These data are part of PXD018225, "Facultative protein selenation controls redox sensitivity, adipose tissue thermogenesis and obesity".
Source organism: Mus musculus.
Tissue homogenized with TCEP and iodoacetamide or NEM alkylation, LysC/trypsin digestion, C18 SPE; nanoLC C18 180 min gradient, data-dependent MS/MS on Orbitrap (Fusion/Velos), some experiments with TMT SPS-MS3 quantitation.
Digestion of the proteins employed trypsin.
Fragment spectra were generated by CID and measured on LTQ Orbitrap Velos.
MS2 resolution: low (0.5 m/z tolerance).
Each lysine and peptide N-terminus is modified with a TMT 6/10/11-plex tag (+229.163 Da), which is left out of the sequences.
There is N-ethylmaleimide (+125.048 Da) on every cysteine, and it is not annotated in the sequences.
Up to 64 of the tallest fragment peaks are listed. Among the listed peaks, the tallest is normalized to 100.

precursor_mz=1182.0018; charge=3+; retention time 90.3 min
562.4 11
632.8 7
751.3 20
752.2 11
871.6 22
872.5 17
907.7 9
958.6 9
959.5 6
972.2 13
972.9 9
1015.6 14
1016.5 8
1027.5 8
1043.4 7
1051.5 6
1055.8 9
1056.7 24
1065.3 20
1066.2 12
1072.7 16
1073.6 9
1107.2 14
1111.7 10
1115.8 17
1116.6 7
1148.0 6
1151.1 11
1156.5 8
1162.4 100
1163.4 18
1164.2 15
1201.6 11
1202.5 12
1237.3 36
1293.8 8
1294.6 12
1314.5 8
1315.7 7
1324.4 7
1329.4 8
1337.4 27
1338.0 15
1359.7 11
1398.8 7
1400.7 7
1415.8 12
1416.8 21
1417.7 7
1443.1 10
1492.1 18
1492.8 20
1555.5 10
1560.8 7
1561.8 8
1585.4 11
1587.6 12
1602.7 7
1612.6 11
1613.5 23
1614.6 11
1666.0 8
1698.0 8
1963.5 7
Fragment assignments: 562.4 [y2], 871.6 [y5], 958.6 [y6], 1072.7 [y7], 1201.6 [y8], 1415.8 [y10], 1359.7 [b8], 1560.8 [b10], 907.7 [b13²⁺], 972.2 [b14²⁺], 1015.6 [b15²⁺], 1065.3 [b16²⁺], 1115.8 [b17²⁺], 1293.8 [b20²⁺], 1337.4 [b21²⁺], 1492.1 [b24²⁺], 1398.8 [y10-NH3], 1698.0 [b12-NH3], 959.5 [y6 M+1], 1073.6 [y7 M+1], 1561.8 [b10 M+1]
Interpretation: KTDLSEQVSNGPVESVTLENSPLVWK 90%
Intensity explained: 30%
Protein: Striatin-4 (Strn4, P58404)
Position in protein: 147-172
Organism: Mus musculus
Residues the ladder does not order: K1-V8, S9-N10, G11-V13, P22-V24, W25-K26